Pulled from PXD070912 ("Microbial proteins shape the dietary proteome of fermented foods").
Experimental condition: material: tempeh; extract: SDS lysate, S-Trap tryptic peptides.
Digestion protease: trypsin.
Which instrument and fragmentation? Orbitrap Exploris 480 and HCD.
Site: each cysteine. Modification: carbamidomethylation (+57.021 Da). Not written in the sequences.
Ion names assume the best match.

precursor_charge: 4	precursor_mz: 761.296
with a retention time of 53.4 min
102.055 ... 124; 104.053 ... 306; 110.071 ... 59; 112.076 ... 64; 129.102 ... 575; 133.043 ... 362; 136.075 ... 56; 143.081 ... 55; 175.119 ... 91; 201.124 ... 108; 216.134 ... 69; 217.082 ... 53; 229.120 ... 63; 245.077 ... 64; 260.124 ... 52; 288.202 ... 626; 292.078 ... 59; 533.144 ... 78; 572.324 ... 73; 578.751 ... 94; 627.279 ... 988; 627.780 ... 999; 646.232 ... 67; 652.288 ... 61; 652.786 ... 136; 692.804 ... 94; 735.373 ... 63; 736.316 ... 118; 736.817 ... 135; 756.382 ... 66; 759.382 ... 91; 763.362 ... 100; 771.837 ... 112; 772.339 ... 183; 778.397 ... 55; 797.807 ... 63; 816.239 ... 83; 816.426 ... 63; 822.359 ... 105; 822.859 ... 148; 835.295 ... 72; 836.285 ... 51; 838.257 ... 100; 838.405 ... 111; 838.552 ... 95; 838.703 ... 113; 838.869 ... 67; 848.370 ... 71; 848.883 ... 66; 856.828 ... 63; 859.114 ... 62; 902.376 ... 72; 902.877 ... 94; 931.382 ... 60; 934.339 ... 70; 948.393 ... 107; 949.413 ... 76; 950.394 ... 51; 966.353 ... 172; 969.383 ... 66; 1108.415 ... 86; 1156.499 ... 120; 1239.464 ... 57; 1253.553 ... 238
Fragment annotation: 175.119 y1 | 288.202 y2 | 931.382 y7 | 1156.499 y9 | 578.751 y9++ | 1253.553 y10 | 627.279 y10++ | 692.804 y11++ | 736.316 y12++ | 771.837 y13++ | 822.359 y14++ | 902.376 y15++ | 948.393 b8 | 1108.415 b9 | 1239.464 b10 | 143.081 b3-H2O++ | 260.124 int. TAS | 533.144 int. PCCD | 646.232 int. PCCDL | 104.053 Imm-M | 110.071 Imm-H | 133.043 Imm-C(cam) | 627.780 y10++ M+1 | 736.817 y12++ M+1 | 772.339 y13++ M+1 | 822.859 y14++ M+1 | 902.877 y15++ M+1
Matches:
1. SSKPCCDLCMCTASMPPQCHCADIR 90%
Mods: only the fixed ones; Chemical formula: C117H192N38O41S8; Bonds covered: 12 of 24; Measured neutral mass: 3041.155 Da; Cleavage: one end was not made by the enzyme; Stretches of unproven order: S1-L8, P17-Q18, C19-D23